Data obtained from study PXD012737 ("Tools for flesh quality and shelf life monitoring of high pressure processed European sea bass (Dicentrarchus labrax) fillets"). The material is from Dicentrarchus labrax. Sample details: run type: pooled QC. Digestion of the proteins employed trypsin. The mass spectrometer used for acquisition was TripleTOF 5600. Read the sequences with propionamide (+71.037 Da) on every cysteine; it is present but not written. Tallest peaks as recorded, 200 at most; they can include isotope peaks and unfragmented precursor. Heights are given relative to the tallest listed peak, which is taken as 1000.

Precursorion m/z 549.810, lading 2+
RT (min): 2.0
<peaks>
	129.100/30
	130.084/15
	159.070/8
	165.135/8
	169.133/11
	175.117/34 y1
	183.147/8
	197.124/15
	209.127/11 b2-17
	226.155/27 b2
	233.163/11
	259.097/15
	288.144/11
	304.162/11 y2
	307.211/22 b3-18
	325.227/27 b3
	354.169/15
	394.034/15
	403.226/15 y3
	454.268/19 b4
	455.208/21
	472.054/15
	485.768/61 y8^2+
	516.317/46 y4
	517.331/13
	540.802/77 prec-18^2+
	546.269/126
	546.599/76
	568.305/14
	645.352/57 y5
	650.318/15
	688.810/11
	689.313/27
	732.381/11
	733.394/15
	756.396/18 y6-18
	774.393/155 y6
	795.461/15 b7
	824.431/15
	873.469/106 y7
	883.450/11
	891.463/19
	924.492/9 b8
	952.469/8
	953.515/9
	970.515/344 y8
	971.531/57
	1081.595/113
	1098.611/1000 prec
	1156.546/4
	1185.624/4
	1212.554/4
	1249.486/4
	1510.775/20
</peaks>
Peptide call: KPVEEIVER
Posterior probability: 0.99
Calculated monoisotopic mass: 1097.6081 Da
Bond coverage: 8 of 8
Species: Dicentrarchus labrax
Neutral mass: 1097.605 Da